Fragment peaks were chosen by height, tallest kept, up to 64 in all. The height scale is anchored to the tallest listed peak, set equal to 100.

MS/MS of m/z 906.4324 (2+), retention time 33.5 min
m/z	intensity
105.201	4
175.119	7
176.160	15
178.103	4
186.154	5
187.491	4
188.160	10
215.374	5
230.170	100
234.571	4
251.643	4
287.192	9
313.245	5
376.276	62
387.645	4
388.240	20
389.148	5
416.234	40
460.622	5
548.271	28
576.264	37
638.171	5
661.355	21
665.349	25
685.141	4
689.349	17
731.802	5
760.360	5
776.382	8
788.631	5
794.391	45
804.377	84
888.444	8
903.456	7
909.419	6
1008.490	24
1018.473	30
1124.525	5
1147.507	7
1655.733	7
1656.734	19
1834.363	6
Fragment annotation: 230.170: whole tag, 287.192: b1, 376.276: y1, 388.240: a2, 389.148: int(C(+57.02)ID), 416.234: b2, 548.271: a3, 576.264: b3, 661.355: a4, 665.349: y3, 689.349: b4, 776.382: y4-18, 794.391: y4, 804.377: b5, 909.419: y5, 1008.490: y6, 1018.473: b7, 1147.507: b8
Sequence: (+229.16)-GEC(+57.02)IDVDEC(+57.02)EK(+229.16)
Posterior probability: 0.99
Modified residues: a TMT 6/10/11-plex tag on the N-terminus, carbamidomethylation on C3, carbamidomethylation on C9 and a TMT 6/10/11-plex tag on K11; Elemental formula: C68[13C]8H124N16[15N]2O28S2; Mass error: +1.1 ppm; Cleavages seen: 9 of 10

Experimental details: This sample is of Mus musculus origin. Muscle cryosections lysed in SDS, filter-aided digestion with trypsin, TMT10plex labelling, IPG-IEF pH 3.7-4.9 peptide fractionation; nanoLC C18 with DMSO/formic acid gradient, Q Exactive data-dependent top-5 HCD. Peptides were generated by digestion with trypsin. Setup: Q Exactive, HCD.